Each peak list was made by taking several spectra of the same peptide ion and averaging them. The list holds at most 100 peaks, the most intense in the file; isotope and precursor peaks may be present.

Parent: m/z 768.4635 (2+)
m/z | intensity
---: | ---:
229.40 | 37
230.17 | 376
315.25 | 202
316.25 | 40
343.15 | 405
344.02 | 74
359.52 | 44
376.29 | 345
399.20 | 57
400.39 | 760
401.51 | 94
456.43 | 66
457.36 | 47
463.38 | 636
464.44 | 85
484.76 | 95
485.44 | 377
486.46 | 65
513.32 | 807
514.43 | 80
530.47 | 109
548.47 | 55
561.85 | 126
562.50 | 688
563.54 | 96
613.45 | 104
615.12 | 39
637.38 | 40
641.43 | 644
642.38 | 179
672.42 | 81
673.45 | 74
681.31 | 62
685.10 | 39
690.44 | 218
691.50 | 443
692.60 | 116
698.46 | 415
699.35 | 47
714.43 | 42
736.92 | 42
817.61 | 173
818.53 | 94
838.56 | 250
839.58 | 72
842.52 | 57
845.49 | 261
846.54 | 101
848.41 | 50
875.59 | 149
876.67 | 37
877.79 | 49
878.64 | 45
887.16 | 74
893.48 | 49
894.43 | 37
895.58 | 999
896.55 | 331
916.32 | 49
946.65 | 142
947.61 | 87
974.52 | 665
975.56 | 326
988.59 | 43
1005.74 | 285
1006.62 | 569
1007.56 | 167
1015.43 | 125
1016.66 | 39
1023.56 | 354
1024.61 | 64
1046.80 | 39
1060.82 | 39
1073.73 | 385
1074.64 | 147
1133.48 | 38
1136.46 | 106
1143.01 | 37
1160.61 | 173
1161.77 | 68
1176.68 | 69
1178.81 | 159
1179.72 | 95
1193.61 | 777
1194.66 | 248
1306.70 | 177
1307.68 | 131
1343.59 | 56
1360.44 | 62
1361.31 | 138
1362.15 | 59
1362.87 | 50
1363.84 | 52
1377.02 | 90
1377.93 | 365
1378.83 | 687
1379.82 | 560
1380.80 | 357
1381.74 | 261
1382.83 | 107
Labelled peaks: 376.29 y1, 463.38 y2, 562.50 y3, 691.50 y4, 838.56 y5, 895.58 y6, 1023.56 y7, 1136.46 y8, 1193.61 y9, 343.15 b1, 400.39 b2, 513.32 b3, 641.43 b4, 698.46 b5, 845.49 b6, 974.52 b7, 1073.73 b8, 1160.61 b9, 1176.68 y9-NH3, 681.31 b5-NH3, 315.25 a1, 485.44 a3, 613.45 a4, 401.51 b2 iso1, 464.44 y2 iso1, 514.43 b3 iso1, 563.54 y3 iso1, 642.38 b4 iso1, 692.60 y4 iso1, 699.35 b5 iso1, 839.58 y5 iso1, 846.54 b6 iso1, 896.55 y6 iso1, 975.56 b7 iso1, 1024.61 y7 iso1, 1074.64 b8 iso1, 1161.77 b9 iso1, 1194.66 y9 iso1
Assignment: [+229.1629]-LGIQGFEVSK[+229.1629]
Assignment confidence: high
Formula: C65[13C]8H120N14[15N]2O19; Monoisotopic mass: 1534.9125 Da; Share of listed intensity explained: 61%; Residues the ladder does not order: none

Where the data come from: Species sampled: Zea mays. MS/MS fragmentation: CID. Fragment m/z values are accurate only to about 0.5.